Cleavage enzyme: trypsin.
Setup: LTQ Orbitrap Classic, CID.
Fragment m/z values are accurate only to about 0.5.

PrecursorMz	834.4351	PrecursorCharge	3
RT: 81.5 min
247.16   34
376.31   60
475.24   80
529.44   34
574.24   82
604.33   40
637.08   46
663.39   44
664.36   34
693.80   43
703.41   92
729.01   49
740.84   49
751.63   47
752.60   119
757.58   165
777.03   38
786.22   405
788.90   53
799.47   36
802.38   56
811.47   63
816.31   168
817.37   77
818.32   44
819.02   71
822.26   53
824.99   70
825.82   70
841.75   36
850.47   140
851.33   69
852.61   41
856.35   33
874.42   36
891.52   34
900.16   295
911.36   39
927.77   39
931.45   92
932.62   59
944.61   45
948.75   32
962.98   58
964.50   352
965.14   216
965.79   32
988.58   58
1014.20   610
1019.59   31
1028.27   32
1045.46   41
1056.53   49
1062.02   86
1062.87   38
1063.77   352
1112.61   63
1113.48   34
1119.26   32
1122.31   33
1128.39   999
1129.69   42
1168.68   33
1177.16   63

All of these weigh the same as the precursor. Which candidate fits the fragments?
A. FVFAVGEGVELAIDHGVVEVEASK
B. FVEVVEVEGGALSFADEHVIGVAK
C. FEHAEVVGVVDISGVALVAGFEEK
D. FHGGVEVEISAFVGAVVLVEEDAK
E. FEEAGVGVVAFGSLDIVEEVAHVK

The answer is B.

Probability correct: 99%
Annotated peaks:
247.16  b2
376.31  b3
475.24  b4
574.24  b5
703.41  b6
729.01  y14 2+
752.60  y22 3+
757.58  y15 2+
786.22  y16 2+
802.38  b7
816.31  b16-H2O 2+
850.47  y17 2+
852.61  y8
900.16  y18 2+
931.45  b8
932.62  b8 isotope
964.50  y19 2+
988.58  b9
1014.20  y20 2+
1045.46  b10
1063.77  y21 2+
1128.39  y22 2+